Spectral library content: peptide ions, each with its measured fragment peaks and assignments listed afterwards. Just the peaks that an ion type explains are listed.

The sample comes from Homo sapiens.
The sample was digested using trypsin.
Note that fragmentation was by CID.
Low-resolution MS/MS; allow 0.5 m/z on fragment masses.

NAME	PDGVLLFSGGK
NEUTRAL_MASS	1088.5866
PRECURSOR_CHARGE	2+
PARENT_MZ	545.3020
m/z	intensity [%]	ion
213.20	9	b2
261.24	3	y3
270.32	9	b3
341.31	21	a4
348.33	9	y4
351.33	15	b4-H2O
352.34	2	b4-H2O 13C
369.34	28	b4
370.37	6	b4 13C
464.33	9	b5-H2O
482.38	18	b5
483.36	6	b5 13C
495.35	30	y5
496.46	10	y5 13C
536.41	57	precursor-H2O++
577.46	5	b6-H2O
595.50	22	b6
596.46	5	b6 13C
608.47	45	y6
609.47	18	y6 13C
703.60	2	y7-H2O
721.59	100	y7
722.61	42	y7 13C
742.64	5	b7
820.66	4	y8
821.70	2	y8 13C
877.70	37	y9
878.72	16	y9 13C
992.76	12	y10
993.75	7	y10 13C
$$$$
Reliability: confident, 99%